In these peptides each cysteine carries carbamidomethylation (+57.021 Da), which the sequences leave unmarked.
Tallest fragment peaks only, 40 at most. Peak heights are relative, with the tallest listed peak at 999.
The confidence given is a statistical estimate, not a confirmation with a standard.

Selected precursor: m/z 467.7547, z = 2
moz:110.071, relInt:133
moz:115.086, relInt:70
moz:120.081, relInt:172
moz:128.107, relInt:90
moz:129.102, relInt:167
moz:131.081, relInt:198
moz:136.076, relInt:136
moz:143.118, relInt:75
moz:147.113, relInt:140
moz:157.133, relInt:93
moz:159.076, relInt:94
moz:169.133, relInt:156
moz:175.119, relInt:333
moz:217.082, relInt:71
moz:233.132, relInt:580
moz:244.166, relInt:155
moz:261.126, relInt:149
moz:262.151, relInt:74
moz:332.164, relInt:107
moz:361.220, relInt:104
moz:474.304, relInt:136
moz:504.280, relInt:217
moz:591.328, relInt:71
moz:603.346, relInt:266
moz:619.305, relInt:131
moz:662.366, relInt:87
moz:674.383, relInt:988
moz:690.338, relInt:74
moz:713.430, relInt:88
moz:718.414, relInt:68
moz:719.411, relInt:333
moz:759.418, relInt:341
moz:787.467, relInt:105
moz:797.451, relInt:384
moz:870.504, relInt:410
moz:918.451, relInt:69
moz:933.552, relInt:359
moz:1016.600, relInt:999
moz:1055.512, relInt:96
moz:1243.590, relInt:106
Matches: {"M(ox)IAELVSR": "99%"}
Modified residues: oxidation on M1 | Explained intensity: 34% | Observed mass: 933.495 Da
Assignments:
175.119: y1
233.132: a2
261.126: b2
262.151: y2
332.164: b3
361.220: y3
474.304: y4
603.346: y5
674.383: y6
787.467: y7

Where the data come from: The biological source of the sample is Nicotiana benthamiana. The sample: material: leaf nuclear fractions and isolated Cajal bodies; extract: fluorescence-activated sorted nuclei and particles, crosslink reversed; method: label-free, Orbitrap Exploris 480, top20 HCD; pooled peak list. For digestion, trypsin was used. Where isotope peaks gave a fragment's charge, it was converted to its singly charged m/z.